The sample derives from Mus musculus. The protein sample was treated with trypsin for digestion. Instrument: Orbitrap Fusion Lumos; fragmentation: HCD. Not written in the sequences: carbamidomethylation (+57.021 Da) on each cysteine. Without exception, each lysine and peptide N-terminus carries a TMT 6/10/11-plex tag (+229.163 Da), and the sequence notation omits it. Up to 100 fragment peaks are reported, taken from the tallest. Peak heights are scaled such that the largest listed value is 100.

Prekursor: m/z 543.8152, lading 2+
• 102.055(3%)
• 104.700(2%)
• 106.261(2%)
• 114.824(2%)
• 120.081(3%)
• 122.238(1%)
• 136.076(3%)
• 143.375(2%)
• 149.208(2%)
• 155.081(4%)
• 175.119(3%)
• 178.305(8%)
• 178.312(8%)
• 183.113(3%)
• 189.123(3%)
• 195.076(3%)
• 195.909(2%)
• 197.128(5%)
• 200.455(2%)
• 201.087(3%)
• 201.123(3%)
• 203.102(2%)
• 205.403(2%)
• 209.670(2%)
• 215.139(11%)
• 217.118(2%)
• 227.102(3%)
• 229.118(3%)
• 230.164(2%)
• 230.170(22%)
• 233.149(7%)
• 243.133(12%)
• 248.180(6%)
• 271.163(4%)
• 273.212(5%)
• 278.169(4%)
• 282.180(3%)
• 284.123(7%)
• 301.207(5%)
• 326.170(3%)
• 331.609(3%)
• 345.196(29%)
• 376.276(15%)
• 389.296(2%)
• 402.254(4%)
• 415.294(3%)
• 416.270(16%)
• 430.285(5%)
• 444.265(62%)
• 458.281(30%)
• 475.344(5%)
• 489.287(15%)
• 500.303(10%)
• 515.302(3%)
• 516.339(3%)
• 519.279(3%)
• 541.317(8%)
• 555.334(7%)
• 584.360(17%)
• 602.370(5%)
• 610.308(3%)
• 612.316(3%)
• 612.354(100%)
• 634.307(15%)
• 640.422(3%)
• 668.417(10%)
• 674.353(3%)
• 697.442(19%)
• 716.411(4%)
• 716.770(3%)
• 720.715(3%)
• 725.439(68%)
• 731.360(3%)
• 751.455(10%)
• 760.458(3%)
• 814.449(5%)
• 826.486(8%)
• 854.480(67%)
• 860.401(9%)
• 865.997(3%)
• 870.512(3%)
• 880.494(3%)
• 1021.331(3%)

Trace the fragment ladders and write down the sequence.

In neutral form, the 2+ precursor at m/z 543.8152 has a mass of 1085.616 Da.

b fragments, read from the N-terminus, starting with one proton (1.007):
b1 345.196: +344.189 = D with the terminal +229.16
b2 444.265: +99.069 = V
b3 541.317: +97.052 = P
b4 612.354: +71.037 = A
b5 725.439: +113.085 = L/I
b6 854.480: +129.041 = E
Last b -> MH+ - H2O (whole peptide): 214.13 = perhaps L/I + T (order unknown)

The steps fix DVPALE(214.13 Da), where a mass stands for residues that they leave open. L is written for L/I.

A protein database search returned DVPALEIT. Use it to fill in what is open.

214.13 = IT (calculated 214.132)
Calculated mass 1085.617 Da; observed 1085.616 Da.

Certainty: firm
Assigned peaks:
y2	233.149
b1	345.196
b2	444.265
b3	541.317
b4	612.354
b5	725.439
b6	854.480
y1-H2O	102.055
y2-H2O	215.139
a2	416.270
a4	584.360
a5	697.442
a6	826.486
internal VP	197.128
internal LE	243.133
internal PAL	282.180
whole tag	230.170